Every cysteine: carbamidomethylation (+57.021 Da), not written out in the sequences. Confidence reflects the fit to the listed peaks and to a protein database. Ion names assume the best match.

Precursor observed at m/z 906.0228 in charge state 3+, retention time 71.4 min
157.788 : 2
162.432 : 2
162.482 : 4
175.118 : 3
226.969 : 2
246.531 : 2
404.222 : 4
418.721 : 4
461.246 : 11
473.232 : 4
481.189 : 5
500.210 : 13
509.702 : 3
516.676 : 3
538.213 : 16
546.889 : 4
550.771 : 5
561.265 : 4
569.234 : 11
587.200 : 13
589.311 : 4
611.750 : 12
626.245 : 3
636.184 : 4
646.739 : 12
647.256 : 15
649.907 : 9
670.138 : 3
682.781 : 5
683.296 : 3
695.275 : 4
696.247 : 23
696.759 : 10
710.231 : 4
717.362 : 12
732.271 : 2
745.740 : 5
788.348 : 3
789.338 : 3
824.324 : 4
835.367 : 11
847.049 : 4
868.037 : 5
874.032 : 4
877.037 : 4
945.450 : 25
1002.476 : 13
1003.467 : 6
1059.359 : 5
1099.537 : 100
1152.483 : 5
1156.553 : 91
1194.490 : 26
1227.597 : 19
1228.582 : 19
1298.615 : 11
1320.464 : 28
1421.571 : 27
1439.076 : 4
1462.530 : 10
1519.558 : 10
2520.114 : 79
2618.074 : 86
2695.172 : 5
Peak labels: 175.118 (y1); 404.222 (y4); 461.246 (y5); 589.311 (y6); 717.362 (y7); 945.450 (y9); 473.232 (y9++); 1002.476 (y10); 1099.537 (y11); 1156.553 (y12); 1227.597 (y13); 1298.615 (y14); 500.210 (b4); 636.184 (b11++); 569.234 (b5-H3PO4); 626.245 (b6-H3PO4); 1059.359 (b9-H3PO4); 587.200 (b11-H3PO4++); 1320.464 (b12-H3PO4); 696.247 (b13-H3PO4++); 1462.530 (b14-H3PO4); 1519.558 (b15-H3PO4)
Likeliest peptide: (+42.01)-ADRDS(+79.97)GS(+79.97)EHGGFAAGPGPMQQGAASR - very high, 99%
Modifications: acetylation on the N-terminus, phosphorylation on S5 and phosphorylation on S7 | Elemental formula: C103H160N36O45P2S | Theoretical neutral mass: 2715.0534 Da | Matched intensity: 49% | Cleavages seen: 13 of 25 | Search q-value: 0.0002 | Precursor neutral mass: 2715.047 Da | Order not shown by the fragments: A1-D4, S5-G11, P18-M19, A23-S25

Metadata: Species: Carassius carassius. Recorded for this sample: material: brain; extract: phosphopeptides (TiO2 enrichment). Protein digestion was performed with trypsin. Acquisition was done on Q Exactive.